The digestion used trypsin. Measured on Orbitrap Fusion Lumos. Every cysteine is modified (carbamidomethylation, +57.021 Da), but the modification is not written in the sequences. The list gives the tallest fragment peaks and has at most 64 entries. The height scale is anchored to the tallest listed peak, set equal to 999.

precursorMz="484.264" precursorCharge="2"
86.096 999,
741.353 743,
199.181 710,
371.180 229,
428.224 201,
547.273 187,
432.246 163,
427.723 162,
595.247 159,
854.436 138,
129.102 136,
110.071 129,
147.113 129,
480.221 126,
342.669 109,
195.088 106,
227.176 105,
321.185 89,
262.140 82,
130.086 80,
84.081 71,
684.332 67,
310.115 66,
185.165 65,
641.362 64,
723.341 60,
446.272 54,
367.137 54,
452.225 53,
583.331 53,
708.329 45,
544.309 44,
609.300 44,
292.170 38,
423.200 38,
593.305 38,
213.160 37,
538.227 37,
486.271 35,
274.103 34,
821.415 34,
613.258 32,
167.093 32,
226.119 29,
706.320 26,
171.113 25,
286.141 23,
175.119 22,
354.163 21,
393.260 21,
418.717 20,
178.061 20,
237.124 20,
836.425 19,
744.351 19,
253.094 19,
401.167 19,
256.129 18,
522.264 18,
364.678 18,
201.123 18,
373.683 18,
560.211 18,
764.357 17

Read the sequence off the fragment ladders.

Taking the precursor at m/z 484.264 with its charge of 2+, we get a neutral mass of 966.513 Da.

y ladder as read from the C-terminus, with water plus a proton (19.018) as the base:
y1 147.113: +128.095 = K
y2 262.140: +115.027 = D
y4 432.246: +170.106 = perhaps A + V, or G + L/I (order unknown)
y5 547.273: +115.027 = D
y6 684.332: +137.059 = H
y7 741.353: +57.021 = G
y8 854.436: +113.083 = L/I
What remains between the final y ion and the whole peptide (MH+)? 113.08 = L/I

b ions read from the N-terminal end; the starting point is a proton (1.007):
b2 227.176: +226.169 = maybe L/I + L/I
b(n) 593.305: +366.129 = an unresolved gap
b(n) 821.415: +228.110 = perhaps D + L/I, or E + V, or M + P (order unknown)
MH+ less water exceeds the last b ion by 128.10, corresponding to K

The complement of y 432.246 lies 57.02 from b 593.305: G
The complement of y 262.140 lies 113.08 from b 593.305: L/I

The matched sequence, IIGHDGLDK, has a theoretical mass of 966.513 Da. Caveat: nothing in these steps tells L from I.

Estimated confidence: near certain
Peak assignments:
  84.08 Imm-K-NH3
  86.10 Imm-L/I
  110.07 Imm-H
  129.10 y1-H2O
  130.09 y1-NH3
  147.11 y1
  167.09 GH-CO internal
  171.11 IG internal
  195.09 GH internal
  199.18 a2
  227.18 b2
  253.09 HD internal
  262.14 y2
  286.14 DGL internal
  310.12 GHD internal
  342.67 y6^2
  367.14 GHDG internal
  371.18 y7^2
  401.17 DGLD internal
  418.72 y8-H2O^2
  423.20 IGHD internal
  427.72 y8^2
  432.25 y4
  547.27 y5
  593.31 b6
  684.33 y6
  723.34 y7-H2O
  741.35 y7
  821.42 b8
  836.43 y8-H2O
  854.44 y8